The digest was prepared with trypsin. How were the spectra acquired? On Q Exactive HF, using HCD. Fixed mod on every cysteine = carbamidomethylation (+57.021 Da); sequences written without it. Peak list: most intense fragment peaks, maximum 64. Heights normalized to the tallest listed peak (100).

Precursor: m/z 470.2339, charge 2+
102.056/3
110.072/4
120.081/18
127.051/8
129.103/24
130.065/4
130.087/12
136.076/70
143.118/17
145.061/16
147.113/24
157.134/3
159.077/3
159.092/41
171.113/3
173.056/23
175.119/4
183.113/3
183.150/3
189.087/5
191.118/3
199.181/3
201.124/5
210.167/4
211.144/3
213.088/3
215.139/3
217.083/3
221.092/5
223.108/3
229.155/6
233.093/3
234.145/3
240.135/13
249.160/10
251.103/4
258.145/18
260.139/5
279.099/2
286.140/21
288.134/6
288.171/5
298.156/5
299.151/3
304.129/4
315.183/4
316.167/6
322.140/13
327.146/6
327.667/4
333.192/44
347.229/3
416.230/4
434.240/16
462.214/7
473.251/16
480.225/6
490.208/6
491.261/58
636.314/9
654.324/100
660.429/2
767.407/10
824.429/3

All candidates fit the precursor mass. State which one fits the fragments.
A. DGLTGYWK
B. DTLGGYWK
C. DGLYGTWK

The answer is DGLYGTWK, option C. Series b and y, matched ions: 8 for A, 4 for B and 10 for C.

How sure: high, 99%
Marked peaks:
m/z 147.113: y1
m/z 333.192: y2
m/z 434.240: y3
m/z 491.261: y4
m/z 654.324: y5
m/z 327.667: y5²⁺
m/z 767.407: y6
m/z 824.429: y7
m/z 173.056: b2
m/z 286.140: b3
m/z 129.103: y1-H2O
m/z 130.087: y1-NH3
m/z 315.183: y2-H2O
m/z 316.167: y2-NH3
m/z 416.230: y3-H2O
m/z 473.251: y4-H2O
m/z 636.314: y5-H2O
m/z 145.061: a2
m/z 258.145: a3
m/z 143.118: int(GL-CO)
m/z 159.077: int(GT)
m/z 171.113: int(GL)
m/z 221.092: int(YG)
m/z 260.139: int(TW-CO)
m/z 288.134: int(TW)
m/z 304.129: int(YGT-H2O)
m/z 322.140: int(YGT)
m/z 136.076: immonium Y
m/z 159.092: immonium W